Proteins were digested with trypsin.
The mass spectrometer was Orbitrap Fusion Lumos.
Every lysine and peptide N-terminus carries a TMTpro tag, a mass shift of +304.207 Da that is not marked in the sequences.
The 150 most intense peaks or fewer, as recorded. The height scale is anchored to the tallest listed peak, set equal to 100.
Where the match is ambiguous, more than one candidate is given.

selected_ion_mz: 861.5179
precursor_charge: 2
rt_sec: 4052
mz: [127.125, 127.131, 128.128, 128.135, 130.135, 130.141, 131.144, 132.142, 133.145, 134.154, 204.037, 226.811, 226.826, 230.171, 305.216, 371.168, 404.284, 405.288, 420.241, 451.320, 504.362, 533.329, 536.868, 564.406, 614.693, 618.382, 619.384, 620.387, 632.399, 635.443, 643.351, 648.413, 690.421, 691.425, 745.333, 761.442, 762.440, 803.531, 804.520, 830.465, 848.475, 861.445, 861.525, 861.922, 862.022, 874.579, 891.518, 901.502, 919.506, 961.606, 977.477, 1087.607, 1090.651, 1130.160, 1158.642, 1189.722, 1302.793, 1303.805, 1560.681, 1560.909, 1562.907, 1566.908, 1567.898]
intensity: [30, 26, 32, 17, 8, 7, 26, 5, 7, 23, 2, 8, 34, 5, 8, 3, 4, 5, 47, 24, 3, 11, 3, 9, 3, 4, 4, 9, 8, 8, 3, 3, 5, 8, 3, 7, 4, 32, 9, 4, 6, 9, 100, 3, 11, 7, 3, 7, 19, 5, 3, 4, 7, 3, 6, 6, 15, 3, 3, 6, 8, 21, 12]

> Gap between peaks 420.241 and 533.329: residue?
The residue mass of leucine or isoleucine (L/I) is 113.084, which matches the gap of 113.088.

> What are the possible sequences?
#1 DLVESAPAALK 99%

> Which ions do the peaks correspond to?
* 127.125 = reporter
* 127.131 = reporter
* 128.128 = reporter
* 128.135 = reporter
* 130.135 = reporter
* 130.141 = reporter
* 131.144 = reporter
* 132.142 = reporter
* 133.145 = reporter
* 134.154 = reporter
* 305.216 = whole tag
* 420.241 = b1
* 451.320 = y1
* 533.329 = b2
* 564.406 = y2
* 632.399 = b3
* 635.443 = y3
* 761.442 = b4
* 762.440 = b4 iso1
* 803.531 = y5
* 830.465 = b5-H2O
* 848.475 = b5
* 861.525 = precursor²⁺
* 862.022 = precursor²⁺ iso1
* 874.579 = y6
* 891.518 = a6
* 901.502 = b6-H2O
* 919.506 = b6
* 961.606 = y7
* 1087.607 = b8
* 1090.651 = y8
* 1158.642 = b9
* 1189.722 = y9
* 1302.793 = y10
* 1303.805 = y10 iso1

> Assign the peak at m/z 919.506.
m/z 919.506: b6, the first 6 residues (DLVESA), charge 1+.